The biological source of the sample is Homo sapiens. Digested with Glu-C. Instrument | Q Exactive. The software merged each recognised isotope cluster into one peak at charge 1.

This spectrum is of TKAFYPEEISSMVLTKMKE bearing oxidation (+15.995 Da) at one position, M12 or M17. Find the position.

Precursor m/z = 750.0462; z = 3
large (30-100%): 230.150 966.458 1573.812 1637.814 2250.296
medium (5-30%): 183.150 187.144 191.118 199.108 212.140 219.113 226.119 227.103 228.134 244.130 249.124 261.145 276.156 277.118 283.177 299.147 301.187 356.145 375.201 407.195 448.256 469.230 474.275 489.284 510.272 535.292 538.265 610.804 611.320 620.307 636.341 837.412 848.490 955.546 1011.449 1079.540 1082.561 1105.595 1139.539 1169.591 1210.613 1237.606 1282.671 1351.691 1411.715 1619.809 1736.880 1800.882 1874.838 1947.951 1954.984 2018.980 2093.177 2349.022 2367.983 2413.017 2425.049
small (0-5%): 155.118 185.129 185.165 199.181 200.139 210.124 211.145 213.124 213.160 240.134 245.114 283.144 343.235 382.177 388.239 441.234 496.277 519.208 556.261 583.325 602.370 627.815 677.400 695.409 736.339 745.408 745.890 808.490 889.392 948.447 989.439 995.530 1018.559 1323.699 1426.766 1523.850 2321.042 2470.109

So it is M12: TKAFYPEEISSM[+15.9949]VLTKMKE. Agreement with y4 at 535.292, y5 at 636.341 and y7 at 848.490 is found for M12 but not for M17.

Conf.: 99%
Annotated peaks:
y14 1637.814
b2 230.150
y14-64 1573.812
b8 966.458
int. PEE 356.145
b5 611.320
y10 1169.591
y5 636.341
y15 1800.882
y2 276.156
y7 848.490
int. PEEI 469.230
y17 2018.980
y4 535.292
b3 301.187
int. PE 227.103
y3 407.195
int. AF 219.113
y10-64 1105.595
b2-18 212.140
int. PE-28 199.108
y15-64 1736.880
y12 1411.715
int. KAFY 510.272
y11 1282.671
y14-18 1619.809
b3-18 283.177
y16 1947.951
b4 448.256
y9 1082.561
b7 837.412
b9 1079.540
int. TKMK 489.284
int. AF-28 191.118
int. LTKM 474.275
b17-18 1954.984
int. KMK 388.239
int. YPEE 519.208
int. PEEIS 556.261
int. KA 200.139
int. AFY 382.177
int. VL 213.160
int. VL-28 185.165
a5 583.325
y9-64 1018.559
y8 995.530
b2-17 213.124
int. LTK 343.235
b8-18 948.447